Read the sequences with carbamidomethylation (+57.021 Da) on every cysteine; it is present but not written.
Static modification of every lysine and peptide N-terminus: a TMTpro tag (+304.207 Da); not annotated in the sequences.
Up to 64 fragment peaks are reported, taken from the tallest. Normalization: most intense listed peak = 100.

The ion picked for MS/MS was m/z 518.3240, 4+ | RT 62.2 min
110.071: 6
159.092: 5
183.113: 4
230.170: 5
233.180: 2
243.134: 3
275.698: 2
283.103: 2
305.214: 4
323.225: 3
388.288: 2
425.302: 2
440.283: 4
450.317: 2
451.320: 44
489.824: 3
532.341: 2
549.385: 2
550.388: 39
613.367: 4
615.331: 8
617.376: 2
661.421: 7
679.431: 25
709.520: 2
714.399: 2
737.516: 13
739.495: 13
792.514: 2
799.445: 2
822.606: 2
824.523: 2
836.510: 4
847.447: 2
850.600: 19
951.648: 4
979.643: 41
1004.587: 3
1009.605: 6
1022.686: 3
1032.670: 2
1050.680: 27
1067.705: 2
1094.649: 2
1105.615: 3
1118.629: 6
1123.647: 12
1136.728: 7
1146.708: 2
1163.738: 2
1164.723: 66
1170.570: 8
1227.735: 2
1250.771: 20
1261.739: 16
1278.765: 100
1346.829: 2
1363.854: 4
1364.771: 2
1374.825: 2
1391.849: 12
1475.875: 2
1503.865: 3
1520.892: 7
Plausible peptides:
1) KLEANNLEVK, 0.99
Modifications: only the fixed ones
Calculated mass: 2069.2666 Da
Error: +0.1 ppm
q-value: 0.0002
From protein: Early endosome antigen 1 (Eea1, A0A8I6AIN6)
Location: 881-890
Fragment ions: 451.320 is y1 | 550.388 is y2 | 275.698 is y2 2+ | 679.431 is y3 | 792.514 is y4 | 737.516 is b1 | 850.600 is b2 | 979.643 is b3 | 1050.680 is b4 | 1164.723 is b5 | 1278.765 is b6 | 1391.849 is b7 | 1520.892 is b8 | 661.421 is y3-H2O | 1032.670 is b4-H2O | 1146.708 is b5-H2O | 1261.739 is b6-NH3 | 1374.825 is b7-NH3 | 1503.865 is b8-NH3 | 709.520 is a1 | 822.606 is a2 | 951.648 is a3 | 1022.686 is a4 | 1136.728 is a5 | 1250.771 is a6 | 1363.854 is a7 | 243.134 is int LE | 305.214 is intact tag

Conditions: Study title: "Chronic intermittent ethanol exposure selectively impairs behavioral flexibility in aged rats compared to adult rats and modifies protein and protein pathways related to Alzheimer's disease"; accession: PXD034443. Species sampled: Rattus norvegicus. Conditions of this sample: material: hippocampus; time: young adult (8 weeks old at start); tmt mix: ethanol gavage and water gavage rats; fraction: 8. Proteolysis was carried out with trypsin. These spectra were measured on Q Exactive HF.